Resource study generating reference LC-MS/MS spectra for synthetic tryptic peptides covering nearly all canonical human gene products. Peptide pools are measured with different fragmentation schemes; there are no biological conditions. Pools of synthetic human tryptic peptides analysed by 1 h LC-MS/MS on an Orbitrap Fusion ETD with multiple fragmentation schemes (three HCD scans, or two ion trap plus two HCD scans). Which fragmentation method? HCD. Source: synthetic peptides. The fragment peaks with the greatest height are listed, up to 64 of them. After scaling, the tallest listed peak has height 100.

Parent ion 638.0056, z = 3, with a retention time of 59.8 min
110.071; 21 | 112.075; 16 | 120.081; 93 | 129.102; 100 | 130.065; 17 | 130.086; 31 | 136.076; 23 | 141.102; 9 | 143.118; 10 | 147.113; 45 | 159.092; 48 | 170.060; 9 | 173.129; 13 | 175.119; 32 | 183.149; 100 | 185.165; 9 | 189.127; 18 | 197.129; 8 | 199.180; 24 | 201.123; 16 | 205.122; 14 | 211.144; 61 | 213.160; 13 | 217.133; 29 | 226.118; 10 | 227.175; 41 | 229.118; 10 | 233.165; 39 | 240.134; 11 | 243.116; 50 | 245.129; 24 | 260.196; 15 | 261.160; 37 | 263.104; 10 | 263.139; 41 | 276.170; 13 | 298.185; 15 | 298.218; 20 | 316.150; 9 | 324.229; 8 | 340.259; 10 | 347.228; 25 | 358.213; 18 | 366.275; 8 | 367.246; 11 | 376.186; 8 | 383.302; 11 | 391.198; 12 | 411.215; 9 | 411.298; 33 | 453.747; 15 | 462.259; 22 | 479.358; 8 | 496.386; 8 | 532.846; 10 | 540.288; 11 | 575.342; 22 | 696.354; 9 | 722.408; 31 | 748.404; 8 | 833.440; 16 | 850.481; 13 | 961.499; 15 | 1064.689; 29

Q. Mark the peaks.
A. 147.11 [y1], 260.20 [y2], 347.23 [y3], 462.26 [y4], 575.34 [y5], 722.41 [y6], 211.14 [b2], 358.21 [b3], 748.40 [b6], 129.10 [y1-H2O], 130.09 [y1-NH3], 833.44 [y7-NH3], 961.50 [y8-NH3], 183.15 [a2], 316.15 [int(LDS)], 376.19 [int(FLD)], 391.20 [int(FKD)], 120.08 [immonium F], 159.09 [immonium W]

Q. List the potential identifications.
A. PLFKDFWQQFLDSLK
Confidence: 0.99

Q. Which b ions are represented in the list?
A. b2, b3 and b6.

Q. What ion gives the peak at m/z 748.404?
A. mz=748.404; ion=b6; description=the first 6 residues (PLFKDF), charge 1+